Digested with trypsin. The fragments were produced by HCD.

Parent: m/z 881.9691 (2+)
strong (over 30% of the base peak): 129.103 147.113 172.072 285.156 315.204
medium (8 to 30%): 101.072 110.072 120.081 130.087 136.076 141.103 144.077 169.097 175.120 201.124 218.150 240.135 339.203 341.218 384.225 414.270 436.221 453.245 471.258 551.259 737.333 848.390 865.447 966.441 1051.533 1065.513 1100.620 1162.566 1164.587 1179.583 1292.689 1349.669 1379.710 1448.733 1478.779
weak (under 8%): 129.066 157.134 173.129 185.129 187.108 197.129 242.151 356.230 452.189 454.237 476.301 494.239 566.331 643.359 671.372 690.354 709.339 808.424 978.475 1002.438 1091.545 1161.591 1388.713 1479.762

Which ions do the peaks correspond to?
101.07 Q immonium
110.07 H immonium
129.10 y1-H2O
130.09 y1-NH3
141.10 internal-PA-CO
144.08 a1
147.11 y1
169.10 internal-PA
172.07 b1
187.11 internal-VS
197.13 internal-VP
201.12 y2-NH3
218.15 y2
242.15 internal-LQ
285.16 b2
315.20 y3
356.23 a3
384.23 b3
414.27 y4
452.19 internal-GHQE
453.25 b4-H2O
471.26 b4
494.24 internal-HQEV
566.33 b5-H2O
671.37 y6
690.35 y12^2
808.42 y7
865.45 y8
1051.53 y9
1161.59 y10-H2O
1162.57 y10-NH3
1179.58 y10
1292.69 y11
1349.67 b11
1379.71 y12
1448.73 b12
1478.78 y13

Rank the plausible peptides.
(carb)-QLVSLQWGHQEVPAK (very strong, 99%)

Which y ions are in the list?
y1, y2, y3, y4, y6, y7, y8, y9, y10, y11, y12 and y13.